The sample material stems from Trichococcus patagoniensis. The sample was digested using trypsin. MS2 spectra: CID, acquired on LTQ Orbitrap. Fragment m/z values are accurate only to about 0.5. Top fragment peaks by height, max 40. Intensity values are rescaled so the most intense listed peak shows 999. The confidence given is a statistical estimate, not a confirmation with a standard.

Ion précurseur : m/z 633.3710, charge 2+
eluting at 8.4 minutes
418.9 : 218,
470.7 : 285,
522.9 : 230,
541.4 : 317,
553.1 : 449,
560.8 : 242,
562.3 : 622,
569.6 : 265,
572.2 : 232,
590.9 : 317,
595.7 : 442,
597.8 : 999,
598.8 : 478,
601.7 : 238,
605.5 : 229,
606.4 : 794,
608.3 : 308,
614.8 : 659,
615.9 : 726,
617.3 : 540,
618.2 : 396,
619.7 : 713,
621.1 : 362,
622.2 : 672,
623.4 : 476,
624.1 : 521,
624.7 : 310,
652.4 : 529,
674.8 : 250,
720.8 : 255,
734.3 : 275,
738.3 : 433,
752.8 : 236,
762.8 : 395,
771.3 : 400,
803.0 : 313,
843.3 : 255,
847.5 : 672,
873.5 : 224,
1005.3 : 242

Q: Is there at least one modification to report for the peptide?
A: No, nothing to report.

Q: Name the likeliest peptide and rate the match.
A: ALAAGKHVVSANK, 98%

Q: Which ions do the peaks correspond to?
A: 617.3 [y6], 470.7 [y9++], 541.4 [y11++], 597.8 [y12++], 847.5 [b9], 624.1 [p-H2O++]

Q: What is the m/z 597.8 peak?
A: At m/z 597.8: y12++, corresponding to the last 12 residues (LAAGKHVVSANK), charge 2+.